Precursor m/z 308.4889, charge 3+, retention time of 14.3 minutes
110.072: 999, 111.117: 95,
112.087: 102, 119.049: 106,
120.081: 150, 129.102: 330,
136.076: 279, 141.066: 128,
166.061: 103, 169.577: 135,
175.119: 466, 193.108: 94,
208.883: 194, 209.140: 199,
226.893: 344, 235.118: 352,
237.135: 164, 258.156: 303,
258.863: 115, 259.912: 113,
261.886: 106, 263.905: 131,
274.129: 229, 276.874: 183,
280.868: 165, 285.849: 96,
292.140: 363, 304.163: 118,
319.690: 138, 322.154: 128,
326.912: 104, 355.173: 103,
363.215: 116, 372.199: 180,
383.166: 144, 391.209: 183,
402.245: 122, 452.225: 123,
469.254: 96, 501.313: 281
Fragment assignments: 175.119: y1+ +R, 322.154: y2+ +M(+15.99), 292.140: b3+ +GPH, 391.209: b4+ +V, 258.156: y2-CH4SO+, 372.199: y3-CH4SO+, 469.254: y4-CH4SO+, 274.129: b3-H2O+, 363.215: a4+, 110.072: imm H, 112.087: imm R-NH3
First choice: GPHVPNM(+15.99)R
Confidence: confident
Modified residues: oxidation on M7
Calculated monoisotopic mass: 922.4443 Da
Share of listed intensity explained: 40%
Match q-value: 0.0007
Neutral mass: 922.445 Da
Order taken from the database: G1-H3, P5-N6

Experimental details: The proteins were cleaved with trypsin. Instrument: Q Exactive HF; fragmentation: HCD.